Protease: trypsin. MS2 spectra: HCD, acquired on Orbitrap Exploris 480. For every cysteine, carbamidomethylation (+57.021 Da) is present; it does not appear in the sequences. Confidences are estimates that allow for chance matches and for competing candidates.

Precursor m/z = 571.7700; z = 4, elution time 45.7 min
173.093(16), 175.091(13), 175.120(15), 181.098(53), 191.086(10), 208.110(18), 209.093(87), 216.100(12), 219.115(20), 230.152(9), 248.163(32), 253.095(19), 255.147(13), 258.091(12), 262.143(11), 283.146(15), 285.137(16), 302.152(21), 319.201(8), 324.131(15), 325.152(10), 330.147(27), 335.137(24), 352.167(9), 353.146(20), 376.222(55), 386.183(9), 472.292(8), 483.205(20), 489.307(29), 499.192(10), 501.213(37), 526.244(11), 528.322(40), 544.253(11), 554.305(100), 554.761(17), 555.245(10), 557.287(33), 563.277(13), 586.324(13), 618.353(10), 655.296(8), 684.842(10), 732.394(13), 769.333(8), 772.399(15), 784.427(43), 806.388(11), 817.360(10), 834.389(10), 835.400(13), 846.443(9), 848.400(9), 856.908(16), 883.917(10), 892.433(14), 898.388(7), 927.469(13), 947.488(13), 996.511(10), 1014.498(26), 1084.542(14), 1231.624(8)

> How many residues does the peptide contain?
21 residues.

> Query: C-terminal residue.
Lysine, written K.

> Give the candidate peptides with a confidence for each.
QPGSMATNEHFHTNNEIGATK
Match probability: 0.99

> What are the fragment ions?
  173.093 int. AT
  208.110 b2-H2O+
  209.093 b2-NH3+
  216.100 int. TN
  230.152 y2-H2O+
  248.163 y2+
  255.147 a3+
  283.146 b3+
  285.137 int. HF
  319.201 y3+
  330.147 int. TNN
  352.167 b4-H2O+
  353.146 b4-NH3+
  376.222 y4+
  386.183 int. FHT
  483.205 b5-H2O+
  489.307 y5+
  501.213 b5+
  618.353 y6+
  655.296 b7-H2O+
  684.842 y12++
  732.394 y7+
  769.333 b8-H2O+
  806.388 y14++
  846.443 y8+
  848.400 y15-NH3++
  856.908 y15++
  883.917 y16-NH3++
  892.433 y16++
  898.388 b16++
  947.488 y9+
  1084.542 y10+
  1231.624 y11+

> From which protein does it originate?
Vitelline membrane protein P90 (vmp90, R4I4E8), residues 347 to 367.

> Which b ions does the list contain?
b3, b5 and b16.